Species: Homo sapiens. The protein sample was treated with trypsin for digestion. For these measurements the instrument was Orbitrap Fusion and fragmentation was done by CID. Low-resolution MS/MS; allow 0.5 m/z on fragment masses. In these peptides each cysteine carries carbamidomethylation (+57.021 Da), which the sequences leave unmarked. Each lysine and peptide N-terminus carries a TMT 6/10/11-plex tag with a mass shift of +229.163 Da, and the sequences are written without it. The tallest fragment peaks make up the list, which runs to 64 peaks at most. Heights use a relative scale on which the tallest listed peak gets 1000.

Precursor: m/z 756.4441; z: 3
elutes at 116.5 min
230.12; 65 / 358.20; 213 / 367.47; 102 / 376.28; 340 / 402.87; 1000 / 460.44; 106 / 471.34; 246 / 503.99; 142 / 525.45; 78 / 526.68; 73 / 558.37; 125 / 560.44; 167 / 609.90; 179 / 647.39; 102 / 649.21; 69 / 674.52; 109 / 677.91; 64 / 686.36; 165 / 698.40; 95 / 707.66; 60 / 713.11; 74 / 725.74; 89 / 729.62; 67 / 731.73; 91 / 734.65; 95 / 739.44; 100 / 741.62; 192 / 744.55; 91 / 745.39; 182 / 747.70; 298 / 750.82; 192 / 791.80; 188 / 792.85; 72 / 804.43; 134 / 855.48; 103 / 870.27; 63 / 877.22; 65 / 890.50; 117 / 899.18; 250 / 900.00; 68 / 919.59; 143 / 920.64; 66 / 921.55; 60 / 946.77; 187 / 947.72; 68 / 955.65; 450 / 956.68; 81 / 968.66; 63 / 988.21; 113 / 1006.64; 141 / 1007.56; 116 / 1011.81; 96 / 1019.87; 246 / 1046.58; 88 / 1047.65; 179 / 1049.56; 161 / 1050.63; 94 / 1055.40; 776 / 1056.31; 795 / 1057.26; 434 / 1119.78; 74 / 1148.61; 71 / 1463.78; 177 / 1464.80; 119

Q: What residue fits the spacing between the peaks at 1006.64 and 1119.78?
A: Delta = 113.14; match: leucine or isoleucine (L/I) (residue mass 113.08).

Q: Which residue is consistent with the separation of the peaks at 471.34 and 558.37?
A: Gap of 87.03 observed, consistent with residue mass 87.03 for serine (S).

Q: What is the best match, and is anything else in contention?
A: QISQAYEVLSDAKK (very strong)

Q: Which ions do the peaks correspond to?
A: b1 358.20; y2^2 367.47; y1 376.28; y3^2 402.87; y4^2 460.44; b2 471.34; y5^2 503.99; b7^2 525.45; b3 558.37; y6^2 560.44; y7^2 609.90; y8^2 674.52; b4 686.36; b5-H2O 739.44; precursor-H2O^3 750.82; y10^2 791.80; y3 804.43; y11^2 855.48; y12-NH3^2 or y12-H2O^2 890.50; y12^2 899.18; y4 919.59; b13^2 or y13-H2O^2 946.77; y13^2 955.65; y5 1006.64; b7 1049.56; b7 M+1 1050.63; y6 1119.78; b8 1148.61; b11 1463.78; b11 M+1 1464.80